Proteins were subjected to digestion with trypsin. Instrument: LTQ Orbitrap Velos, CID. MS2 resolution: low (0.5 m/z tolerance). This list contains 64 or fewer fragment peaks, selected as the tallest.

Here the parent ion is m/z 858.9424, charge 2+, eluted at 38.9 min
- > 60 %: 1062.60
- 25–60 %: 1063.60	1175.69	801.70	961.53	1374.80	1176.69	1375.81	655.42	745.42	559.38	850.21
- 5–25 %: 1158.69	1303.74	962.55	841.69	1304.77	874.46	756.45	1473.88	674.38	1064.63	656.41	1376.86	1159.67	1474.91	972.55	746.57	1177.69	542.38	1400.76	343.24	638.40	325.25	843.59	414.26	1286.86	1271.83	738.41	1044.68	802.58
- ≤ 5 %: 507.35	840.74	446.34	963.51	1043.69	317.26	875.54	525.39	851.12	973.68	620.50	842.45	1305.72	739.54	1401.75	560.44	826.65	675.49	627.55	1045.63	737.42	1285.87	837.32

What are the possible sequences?
DKVAQITSEADLEAAR, probability 99%

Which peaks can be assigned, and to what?
y3+: 317.26
b3-H2O+: 325.25
b3+: 343.24
b4+: 414.26
y4+: 446.34
b5-NH3+: 525.39
y5+: 559.38
y5+ isotope: 560.44
b6-NH3+: 638.40
b6+: 655.42
y6+: 674.38
y6+ isotope: 675.49
y14++: 737.42
b7-H2O+: 738.41
y7+: 745.42
y7+ isotope: 746.57
b7+: 756.45
y15++: 801.70
b8+: 843.59
precursor-H2O++: 850.21
y8+: 874.46
y8+ isotope: 875.54
y9+: 961.53
y9+ isotope: 962.55
b9+: 972.55
b9+ isotope: 973.68
b10+: 1043.69
y10-H2O+: 1044.68
y10+: 1062.60
y10+ isotope: 1063.60
b11+: 1158.69
b11+ isotope: 1159.67
y11+: 1175.69
y11+ isotope: 1176.69
b12+: 1271.83
y12+: 1303.74
y12+ isotope: 1304.77
y13+: 1374.80
y13+ isotope: 1375.81
b13+: 1400.76
b13+ isotope: 1401.75
y14+: 1473.88
y14+ isotope: 1474.91

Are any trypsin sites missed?
The number of missed sites is 1: after K2.

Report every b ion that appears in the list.
b3, b4, b6, b7, b8, b9, b10, b11, b12 and b13.

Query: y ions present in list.
y3, y4, y5, y6, y7, y8, y9, y10, y11, y12, y13, y14 and y15.

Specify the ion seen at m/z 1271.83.
The peak at m/z 1271.83 belongs to b12+, i.e. the first 12 residues (DKVAQITSEADL), charge 1+.